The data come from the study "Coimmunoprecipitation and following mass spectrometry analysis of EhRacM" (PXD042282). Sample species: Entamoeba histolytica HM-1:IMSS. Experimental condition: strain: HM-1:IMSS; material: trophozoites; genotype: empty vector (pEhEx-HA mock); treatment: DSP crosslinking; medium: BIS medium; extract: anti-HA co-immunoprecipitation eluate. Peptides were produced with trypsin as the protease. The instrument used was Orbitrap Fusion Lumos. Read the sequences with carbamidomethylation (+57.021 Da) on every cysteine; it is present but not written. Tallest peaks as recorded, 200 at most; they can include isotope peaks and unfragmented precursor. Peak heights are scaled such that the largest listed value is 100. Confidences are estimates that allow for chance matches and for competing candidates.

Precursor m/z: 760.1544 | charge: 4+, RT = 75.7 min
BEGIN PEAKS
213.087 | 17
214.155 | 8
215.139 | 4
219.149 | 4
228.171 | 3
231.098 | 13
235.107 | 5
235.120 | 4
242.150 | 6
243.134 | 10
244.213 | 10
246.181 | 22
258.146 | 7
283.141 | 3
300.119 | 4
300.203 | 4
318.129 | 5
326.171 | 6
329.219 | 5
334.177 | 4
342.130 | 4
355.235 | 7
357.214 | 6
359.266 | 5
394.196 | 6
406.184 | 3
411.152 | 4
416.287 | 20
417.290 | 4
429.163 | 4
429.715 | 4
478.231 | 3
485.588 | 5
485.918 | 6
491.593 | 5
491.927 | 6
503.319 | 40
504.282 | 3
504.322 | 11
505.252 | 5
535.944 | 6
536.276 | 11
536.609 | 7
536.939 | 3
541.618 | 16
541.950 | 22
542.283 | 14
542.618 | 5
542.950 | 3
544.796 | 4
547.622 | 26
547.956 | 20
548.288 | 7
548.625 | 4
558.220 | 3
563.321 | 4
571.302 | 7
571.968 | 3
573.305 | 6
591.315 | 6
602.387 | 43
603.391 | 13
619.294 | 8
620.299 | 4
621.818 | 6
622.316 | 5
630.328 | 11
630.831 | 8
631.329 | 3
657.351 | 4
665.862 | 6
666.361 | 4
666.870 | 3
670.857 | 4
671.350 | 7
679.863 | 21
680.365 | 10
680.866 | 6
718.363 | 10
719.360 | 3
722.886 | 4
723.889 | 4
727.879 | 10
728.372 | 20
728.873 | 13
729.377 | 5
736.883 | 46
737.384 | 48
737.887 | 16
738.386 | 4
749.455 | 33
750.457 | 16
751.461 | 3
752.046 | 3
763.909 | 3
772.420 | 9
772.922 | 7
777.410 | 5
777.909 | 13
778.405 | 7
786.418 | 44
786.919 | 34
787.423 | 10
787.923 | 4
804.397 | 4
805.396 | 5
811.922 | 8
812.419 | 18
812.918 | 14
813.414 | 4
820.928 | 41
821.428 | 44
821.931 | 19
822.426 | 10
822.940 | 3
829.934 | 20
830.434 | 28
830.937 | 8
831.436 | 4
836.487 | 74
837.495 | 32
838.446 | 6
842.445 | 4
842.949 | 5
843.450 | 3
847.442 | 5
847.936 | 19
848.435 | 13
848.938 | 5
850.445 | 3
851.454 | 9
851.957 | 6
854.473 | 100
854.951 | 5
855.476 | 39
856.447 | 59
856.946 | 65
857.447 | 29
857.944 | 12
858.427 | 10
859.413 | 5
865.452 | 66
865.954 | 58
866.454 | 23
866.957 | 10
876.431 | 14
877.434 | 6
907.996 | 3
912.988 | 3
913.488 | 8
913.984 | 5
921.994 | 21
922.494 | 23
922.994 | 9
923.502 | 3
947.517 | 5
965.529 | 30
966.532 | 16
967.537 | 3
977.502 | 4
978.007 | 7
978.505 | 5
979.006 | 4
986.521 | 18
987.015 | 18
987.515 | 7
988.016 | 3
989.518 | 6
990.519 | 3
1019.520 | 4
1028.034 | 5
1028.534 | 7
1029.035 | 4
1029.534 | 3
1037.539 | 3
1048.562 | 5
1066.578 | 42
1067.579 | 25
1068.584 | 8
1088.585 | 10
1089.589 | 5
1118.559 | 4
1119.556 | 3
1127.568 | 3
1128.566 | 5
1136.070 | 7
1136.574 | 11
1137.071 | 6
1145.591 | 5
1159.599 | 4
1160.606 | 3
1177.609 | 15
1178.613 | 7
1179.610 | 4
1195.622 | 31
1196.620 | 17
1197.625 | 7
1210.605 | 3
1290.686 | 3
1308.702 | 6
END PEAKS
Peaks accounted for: 213.087 (int. DP); 214.155 (a2); 215.139 (int. IE-CO); 228.171 (y2-H2O); 231.098 (int. ET); 235.107 (int. SF); 235.120 (int. PH); 242.150 (b2); 243.134 (int. IE); 246.181 (y2); 258.146 (int. VSA); 300.119 (int. TES-H2O); 318.129 (int. TES); 334.177 (int. SFV); 355.235 (b3); 357.214 (int. VSGI); 359.266 (y3); 406.184 (int. PHGN); 416.287 (y4); 417.290 (y4 isotope); 491.593 (b13+++); 491.927 (b13+++ isotope); 503.319 (y5); 504.322 (y5 isotope); 505.252 (int. PHGNV); 544.796 (b9++); 573.305 (b10++); 602.387 (y6); 603.391 (y6 isotope); 619.294 (int. PHGNVN); 620.299 (int. PHGNVN isotope); 621.818 (b11-NH3++); 622.316 (b11-NH3++ isotope); 630.328 (b11++); 630.831 (b11++ isotope); 631.329 (b11++ 2nd isotope); 670.857 (b12-H2O++); 671.350 (b12-NH3++); 679.863 (b12++); 680.365 (b12++ isotope); 680.866 (b12++ 2nd isotope); 727.879 (b13-H2O++); 728.372 (b13-NH3++); 728.873 (b13-NH3++ isotope); 729.377 (b13-NH3++ 2nd isotope); 736.883 (b13++); 737.384 (b13++ isotope); 737.887 (b13++ 2nd isotope); 738.386 (b13++ 3rd isotope); 749.455 (y7); 750.457 (y7 isotope); 751.461 (y7 2nd isotope); 777.410 (b14-H2O++); 777.909 (b14-NH3++); 778.405 (b14-NH3++ isotope); 786.418 (b14++); 786.919 (b14++ isotope); 787.423 (b14++ 2nd isotope); 787.923 (b14++ 3rd isotope); 820.928 (b15-H2O++); 821.428 (b15-H2O++ isotope); 821.931 (b15-H2O++ 2nd isotope); 822.426 (b15-H2O++ 3rd isotope); 829.934 (b15++); 830.434 (b15++ isotope); 830.937 (b15++ 2nd isotope); 831.436 (b15++ 3rd isotope); 836.487 (y8); 837.495 (y8 isotope); 854.473 (b7); 855.476 (b7 isotope); 856.447 (b16-H2O++); 856.946 (b16-H2O++ isotope); 857.447 (b16-H2O++ 2nd isotope); 857.944 (b16-H2O++ 3rd isotope); 865.452 (b16++); 865.954 (b16++ isotope); 866.454 (b16++ 2nd isotope); 866.957 (b16++ 3rd isotope); 912.988 (b17-H2O++); 913.488 (b17-NH3++); 913.984 (b17-NH3++ isotope); 921.994 (b17++); 922.494 (b17++ isotope); 922.994 (b17++ 2nd isotope); 923.502 (b17++ 3rd isotope); 947.517 (y9-H2O); 965.529 (y9); 966.532 (y9 isotope); 967.537 (y9 2nd isotope); 977.502 (b18-H2O++); 978.007 (b18-NH3++); 978.505 (b18-NH3++ isotope); 979.006 (b18-NH3++ 2nd isotope); 986.521 (b18++); 987.015 (b18++ isotope); 987.515 (b18++ 2nd isotope); 988.016 (b18++ 3rd isotope); 1028.034 (b19-H2O++); 1028.534 (b19-H2O++ isotope); 1029.035 (b19-H2O++ 2nd isotope); 1029.534 (b19-H2O++ 3rd isotope); 1048.562 (y10-H2O); 1066.578 (y10); 1067.579 (y10 isotope); 1068.584 (y10 2nd isotope); 1088.585 (b9); 1089.589 (b9 isotope); 1136.070 (b21-H2O++); 1136.574 (b21-NH3++); 1137.071 (b21-NH3++ isotope); 1177.609 (y11-H2O); 1178.613 (y11-H2O isotope); 1179.610 (y11-H2O 2nd isotope); 1195.622 (y11); 1196.620 (y11 isotope); 1197.625 (y11 2nd isotope); 1290.686 (y12-H2O); 1308.702 (y12)
Matches:
1. QLLLDRDPHGNVNVSAIETESFVSGIVK, 98%
Mods: none
Backbone bonds with an ion: 21 of 27
Protein match: Pyrophosphate--fructose 6-phosphate 1-phosphotransferase (EHI_000730, C4LZC2)
Protein positions: 372-399
Order not fixed by the main ion series: Q1-L2, L4-D7, P8-H9, V27-K28